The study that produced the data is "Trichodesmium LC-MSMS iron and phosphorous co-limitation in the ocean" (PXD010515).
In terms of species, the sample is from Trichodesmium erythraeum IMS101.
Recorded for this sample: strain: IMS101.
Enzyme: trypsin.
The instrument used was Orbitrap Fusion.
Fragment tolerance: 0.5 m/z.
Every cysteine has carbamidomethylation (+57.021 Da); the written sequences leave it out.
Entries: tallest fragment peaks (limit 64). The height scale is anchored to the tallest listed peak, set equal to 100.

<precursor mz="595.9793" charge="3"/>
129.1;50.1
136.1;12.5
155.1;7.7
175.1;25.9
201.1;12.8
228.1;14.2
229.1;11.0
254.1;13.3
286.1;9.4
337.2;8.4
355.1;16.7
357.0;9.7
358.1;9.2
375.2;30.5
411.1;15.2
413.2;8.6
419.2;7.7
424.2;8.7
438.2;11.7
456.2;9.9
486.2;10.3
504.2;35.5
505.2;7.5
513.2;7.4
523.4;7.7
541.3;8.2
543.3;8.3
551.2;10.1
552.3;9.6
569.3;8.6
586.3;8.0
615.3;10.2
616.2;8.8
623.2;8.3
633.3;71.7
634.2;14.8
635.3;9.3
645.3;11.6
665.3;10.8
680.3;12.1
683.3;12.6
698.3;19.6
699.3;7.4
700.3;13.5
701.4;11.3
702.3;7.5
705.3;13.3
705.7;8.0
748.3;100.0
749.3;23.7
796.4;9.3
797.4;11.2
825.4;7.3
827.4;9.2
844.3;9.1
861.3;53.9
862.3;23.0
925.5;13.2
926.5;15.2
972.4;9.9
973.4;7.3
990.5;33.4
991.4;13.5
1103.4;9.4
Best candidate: VKPGVTTLELDEEAER
Chance of being right: 99%
Runners-up: nothing close
Mods: none; Calculated mass: 1784.9156 Da; Explained intensity: 57%; Taxon: Trichodesmium erythraeum; Neutral mass: 1784.916 Da; Termini: one end was not made by the enzyme; Stretches of unproven order: V1-K2, P3-T7, A14-E15
Ions assigned: 175.1 (y1) | 228.1 (b2) | 286.1 (y2-H2O) | 375.2 (y3) | 486.2 (y4-H2O) | 504.2 (y4) | 505.2 (y4 iso1) | 543.3 (y9-H2O++) | 615.3 (y5-H2O) | 633.3 (y5) | 634.2 (y5 iso1) | 665.3 (b7-H2O) | 683.3 (b7) | 748.3 (y6) | 749.3 (y6 iso1) | 796.4 (b8) | 797.4 (b15-H2O++) | 844.3 (y7-NH3 or y15++) | 861.3 (y7) | 862.3 (y7 iso1) | 925.5 (b9) | 972.4 (y8-H2O) | 973.4 (y8-H2O iso1) | 990.5 (y8) | 991.4 (y8 iso1) | 1103.4 (y9)